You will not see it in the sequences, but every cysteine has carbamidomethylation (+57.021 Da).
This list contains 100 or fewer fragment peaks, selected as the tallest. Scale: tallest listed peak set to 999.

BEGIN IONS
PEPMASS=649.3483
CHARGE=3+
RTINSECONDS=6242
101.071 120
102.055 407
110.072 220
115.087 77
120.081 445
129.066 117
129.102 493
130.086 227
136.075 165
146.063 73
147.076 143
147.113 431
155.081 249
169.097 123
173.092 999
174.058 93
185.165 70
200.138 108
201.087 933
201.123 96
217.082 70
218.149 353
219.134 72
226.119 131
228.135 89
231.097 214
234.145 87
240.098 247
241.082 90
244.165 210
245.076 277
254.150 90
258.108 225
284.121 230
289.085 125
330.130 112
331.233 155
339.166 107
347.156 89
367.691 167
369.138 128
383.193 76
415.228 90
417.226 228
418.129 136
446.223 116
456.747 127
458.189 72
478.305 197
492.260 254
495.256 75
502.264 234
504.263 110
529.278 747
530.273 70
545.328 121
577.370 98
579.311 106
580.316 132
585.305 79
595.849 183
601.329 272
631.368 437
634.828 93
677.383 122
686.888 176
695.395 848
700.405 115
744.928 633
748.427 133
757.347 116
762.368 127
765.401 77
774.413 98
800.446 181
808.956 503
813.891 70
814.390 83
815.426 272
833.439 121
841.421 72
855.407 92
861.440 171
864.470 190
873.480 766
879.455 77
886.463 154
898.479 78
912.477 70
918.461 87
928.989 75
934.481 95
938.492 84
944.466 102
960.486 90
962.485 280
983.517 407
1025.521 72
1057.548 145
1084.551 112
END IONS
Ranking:
#1 AEEQVQATRQEVVFLAK: almost certain, 99%
Modifications: none
Molecular formula: C85H140N24O28
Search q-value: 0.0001
Protein match: Tax1-binding protein 1 (TAX1BP1, Q86VP1)
Location: 359-375
Organism: Homo sapiens
Precursor neutral mass: 1945.023 Da
Fragment ions:
m/z 101.07: immonium Q
m/z 102.06: immonium E
m/z 120.08: immonium F
m/z 129.10: y1-H2O
m/z 130.09: y1-NH3
m/z 147.11: y1
m/z 173.09: a2
m/z 200.14: y2-H2O
m/z 201.09: b2
m/z 201.12: y2-NH3
m/z 218.15: y2
m/z 228.14: internal QV
m/z 240.10: internal EQ-H2O
m/z 258.11: internal EQ
m/z 330.13: b3
m/z 331.23: y3
m/z 458.19: b4
m/z 478.31: y4
m/z 545.33: y9²⁺
m/z 577.37: y5
m/z 595.85: y10²⁺
m/z 631.37: y11²⁺
m/z 686.89: y12-NH3²⁺
m/z 695.40: y12²⁺
m/z 744.93: y13²⁺
m/z 800.45: y14-NH3²⁺
m/z 808.96: y14²⁺
m/z 864.47: y15-H2O²⁺
m/z 873.48: y15²⁺
m/z 928.99: y16-H2O²⁺

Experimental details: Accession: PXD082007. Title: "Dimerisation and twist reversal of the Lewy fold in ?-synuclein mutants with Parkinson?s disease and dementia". Taxon: Homo sapiens. Sample conditions: material: brain; extract: sarkosyl-insoluble fraction; method: label-free LC-MS/MS, Q Exactive Plus. Proteolytic enzyme: trypsin. The experiment used HCD for fragmentation.